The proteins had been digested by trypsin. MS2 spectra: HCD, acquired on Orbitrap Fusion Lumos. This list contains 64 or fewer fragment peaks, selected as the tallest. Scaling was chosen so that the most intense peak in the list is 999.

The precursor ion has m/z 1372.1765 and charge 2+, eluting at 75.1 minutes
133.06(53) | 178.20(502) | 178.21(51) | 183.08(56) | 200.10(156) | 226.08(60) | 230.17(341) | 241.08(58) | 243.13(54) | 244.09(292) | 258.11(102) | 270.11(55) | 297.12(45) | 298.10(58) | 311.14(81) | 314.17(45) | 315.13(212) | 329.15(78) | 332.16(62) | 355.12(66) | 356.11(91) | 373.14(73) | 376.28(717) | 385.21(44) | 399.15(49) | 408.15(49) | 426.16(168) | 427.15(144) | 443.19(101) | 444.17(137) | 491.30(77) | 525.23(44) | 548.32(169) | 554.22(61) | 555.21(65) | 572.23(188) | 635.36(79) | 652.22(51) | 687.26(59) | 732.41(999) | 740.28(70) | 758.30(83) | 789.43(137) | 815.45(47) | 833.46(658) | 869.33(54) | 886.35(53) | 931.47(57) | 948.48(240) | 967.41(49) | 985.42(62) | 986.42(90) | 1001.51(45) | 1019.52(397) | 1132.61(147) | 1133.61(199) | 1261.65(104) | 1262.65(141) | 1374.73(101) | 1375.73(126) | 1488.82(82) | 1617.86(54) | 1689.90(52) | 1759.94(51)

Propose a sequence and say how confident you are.
DQAQEDAQVAAEILEIADTPSGDK[+229.1629]
Chance of being right: 99%

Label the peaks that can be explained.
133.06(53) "unknown" | 178.20(502) "unknown" | 178.21(51) "unknown" | 183.08(56) "unknown" | 200.10(156) "QA internal" | 226.08(60) "b2-H2O" | 230.17(341) "cleaved tag" | 241.08(58) "unknown" | 243.13(54) "EI internal" | 244.09(292) "b2" | 258.11(102) "QE internal" | 270.11(55) "unknown" | 297.12(45) "b3-H2O" | 298.10(58) "b3-NH3" | 311.14(81) "AQE-H2O internal" | 314.17(45) "AEI internal" | 315.13(212) "b3" | 329.15(78) "AQE internal" | 332.16(62) "unknown" | 355.12(66) "QED-H2O internal" | 356.11(91) "unknown" | 373.14(73) "QED internal" | 376.28(717) "y1" | 385.21(44) "AAEI internal" | 399.15(49) "unknown" | 408.15(49) "unknown" | 426.16(168) "b4-NH3" | 427.15(144) "unknown" | 443.19(101) "b4" | 444.17(137) "AQED internal" | 491.30(77) "y2" | 525.23(44) "unknown" | 548.32(169) "y3" | 554.22(61) "b5-H2O" | 555.21(65) "b5-NH3" | 572.23(188) "b5" | 635.36(79) "y4" | 652.22(51) "unknown" | 687.26(59) "b6" | 732.41(999) "y5" | 740.28(70) "b7-H2O" | 758.30(83) "b7" | 789.43(137) "unknown" | 815.45(47) "y6-H2O" | 833.46(658) "y6" | 869.33(54) "b8-NH3" | 886.35(53) "b8" | 931.47(57) "unknown" | 948.48(240) "y7" | 967.41(49) "b9-H2O" | 985.42(62) "b9" | 986.42(90) "unknown" | 1001.51(45) "y8-H2O" | 1019.52(397) "y8" | 1132.61(147) "y9" | 1133.61(199) "y9 M+1" | 1261.65(104) "y10" | 1262.65(141) "y10 M+1" | 1374.73(101) "y11" | 1375.73(126) "y11 M+1" | 1488.82(82) "unknown" | 1617.86(54) "unknown" | 1689.90(52) "unknown" | 1759.94(51) "unknown"

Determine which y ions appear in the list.
y1, y2, y3, y4, y5, y6, y7, y8, y9, y10 and y11.